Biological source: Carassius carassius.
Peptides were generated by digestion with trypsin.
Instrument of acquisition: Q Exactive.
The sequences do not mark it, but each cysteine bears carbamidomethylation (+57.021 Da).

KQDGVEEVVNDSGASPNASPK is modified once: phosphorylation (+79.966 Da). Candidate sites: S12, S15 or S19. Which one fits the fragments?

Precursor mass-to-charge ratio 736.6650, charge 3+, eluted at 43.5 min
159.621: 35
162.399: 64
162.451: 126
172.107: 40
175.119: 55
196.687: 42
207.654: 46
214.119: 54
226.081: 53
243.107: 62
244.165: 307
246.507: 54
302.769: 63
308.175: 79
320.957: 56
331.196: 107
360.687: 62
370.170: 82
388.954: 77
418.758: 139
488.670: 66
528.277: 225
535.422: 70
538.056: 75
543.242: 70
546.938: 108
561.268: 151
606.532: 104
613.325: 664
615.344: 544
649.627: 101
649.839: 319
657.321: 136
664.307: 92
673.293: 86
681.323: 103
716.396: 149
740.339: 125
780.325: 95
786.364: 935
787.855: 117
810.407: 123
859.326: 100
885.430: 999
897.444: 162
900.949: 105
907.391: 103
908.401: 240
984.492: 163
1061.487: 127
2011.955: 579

Agreement with y7+ at 780.325 and y9+ at 908.401 is found for S15 but not for S12. There is a fit between y3+ at 331.196 and y6+ at 613.325 and S15, and none between y3+ at 331.196 and y6+ at 613.325 and S19. Site = S15; peptide = KQDGVEEVVNDSGAS[Phospho]PNASPK.

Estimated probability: 0.99
Ions assigned: 214.119 (int. VN), 244.165 (y2+), 331.196 (y3+), 370.170 (int. PNAS), 528.277 (b5+), 613.325 (y6+), 657.321 (b6+), 780.325 (y7+), 786.364 (b7+), 810.407 (y9-H3PO4+), 885.430 (b8+), 897.444 (y10-H3PO4+), 908.401 (y9+), 984.492 (b9+)